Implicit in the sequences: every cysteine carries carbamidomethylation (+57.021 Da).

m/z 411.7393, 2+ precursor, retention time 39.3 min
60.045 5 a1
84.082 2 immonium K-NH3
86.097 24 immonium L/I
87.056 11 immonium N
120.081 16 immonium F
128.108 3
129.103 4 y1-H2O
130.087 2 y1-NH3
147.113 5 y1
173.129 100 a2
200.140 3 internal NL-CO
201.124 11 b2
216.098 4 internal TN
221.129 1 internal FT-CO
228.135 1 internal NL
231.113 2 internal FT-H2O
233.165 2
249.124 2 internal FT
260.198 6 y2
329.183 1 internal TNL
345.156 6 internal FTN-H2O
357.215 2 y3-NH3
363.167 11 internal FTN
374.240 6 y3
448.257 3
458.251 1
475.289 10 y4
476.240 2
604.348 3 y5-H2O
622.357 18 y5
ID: SLFTNLK
Est. probability: 99%
Alternative assignments: none
Modifications: none
Formula: C38H63N9O11
Monoisotopic mass: 821.4647 Da
Bond coverage: 5 of 6
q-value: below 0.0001
Protein: Transcription elongation factor (FUG_LOCUS258000, A0A2H3FT26)
Measured neutral mass: 821.464 Da
Order not fixed by the main ion series: S1-L2

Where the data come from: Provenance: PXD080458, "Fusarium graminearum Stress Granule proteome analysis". The sample is from Fusarium graminearum. Sample conditions: extract: stress granule-enriched fraction. Proteins were subjected to digestion with trypsin. The instrument in this experiment was Q Exactive.